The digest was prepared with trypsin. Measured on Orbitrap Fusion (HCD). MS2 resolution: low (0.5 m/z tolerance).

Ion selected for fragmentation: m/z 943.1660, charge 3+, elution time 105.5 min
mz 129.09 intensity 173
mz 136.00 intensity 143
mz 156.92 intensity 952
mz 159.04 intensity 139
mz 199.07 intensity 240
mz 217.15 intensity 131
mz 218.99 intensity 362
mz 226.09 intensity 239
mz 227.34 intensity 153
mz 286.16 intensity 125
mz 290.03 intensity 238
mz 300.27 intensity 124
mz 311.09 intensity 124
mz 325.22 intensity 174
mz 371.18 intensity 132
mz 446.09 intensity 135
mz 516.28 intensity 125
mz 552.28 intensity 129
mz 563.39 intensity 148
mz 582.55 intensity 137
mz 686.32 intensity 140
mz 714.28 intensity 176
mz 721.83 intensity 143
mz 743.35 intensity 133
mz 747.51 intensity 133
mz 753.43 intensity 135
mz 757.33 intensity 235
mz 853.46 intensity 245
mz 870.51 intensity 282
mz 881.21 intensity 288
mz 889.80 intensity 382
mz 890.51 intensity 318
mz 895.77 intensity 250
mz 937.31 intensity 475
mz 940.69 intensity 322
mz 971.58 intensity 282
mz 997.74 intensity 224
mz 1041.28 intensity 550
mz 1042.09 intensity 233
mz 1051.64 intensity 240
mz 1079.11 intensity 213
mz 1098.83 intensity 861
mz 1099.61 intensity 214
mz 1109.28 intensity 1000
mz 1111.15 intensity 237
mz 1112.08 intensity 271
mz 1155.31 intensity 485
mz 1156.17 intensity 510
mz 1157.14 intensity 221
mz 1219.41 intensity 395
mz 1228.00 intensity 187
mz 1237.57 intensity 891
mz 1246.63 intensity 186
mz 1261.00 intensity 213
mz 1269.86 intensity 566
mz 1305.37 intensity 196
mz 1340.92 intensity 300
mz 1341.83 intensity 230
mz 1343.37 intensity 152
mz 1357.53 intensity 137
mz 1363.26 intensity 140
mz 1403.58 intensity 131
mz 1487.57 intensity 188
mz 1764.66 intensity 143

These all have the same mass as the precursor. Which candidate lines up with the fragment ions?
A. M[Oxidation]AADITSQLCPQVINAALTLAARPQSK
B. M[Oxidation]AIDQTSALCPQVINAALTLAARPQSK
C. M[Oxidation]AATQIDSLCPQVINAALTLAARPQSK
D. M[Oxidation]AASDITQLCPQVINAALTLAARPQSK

Pick C, M[Oxidation]AATQIDSLCPQVINAALTLAARPQSK. b and y ions matched: 14 for A, 12 for B, 18 for C and 15 for D.

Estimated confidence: secure, 99%
Annotation: y21(2+) = 1098.83, y24(2+) = 1269.86, y20(2+) = 1041.28, y22(2+) = 1155.31, precursor-H2O(3+) = 937.31, y23(2+) = 1219.41, y17(2+) = 889.80, b2 = 218.99, y18(2+) = 940.69, y26(2+) or y13 = 1340.92, y8 = 870.51, y9 = 971.58, y8-NH3 = 853.46, b3 = 290.03, y7 = 757.33, y19(2+) = 997.74, y25(2+) = 1305.37, b14 = 1487.57, y1-H2O = 129.09, y6 = 686.32, b7 = 747.51, y2-NH3 = 217.15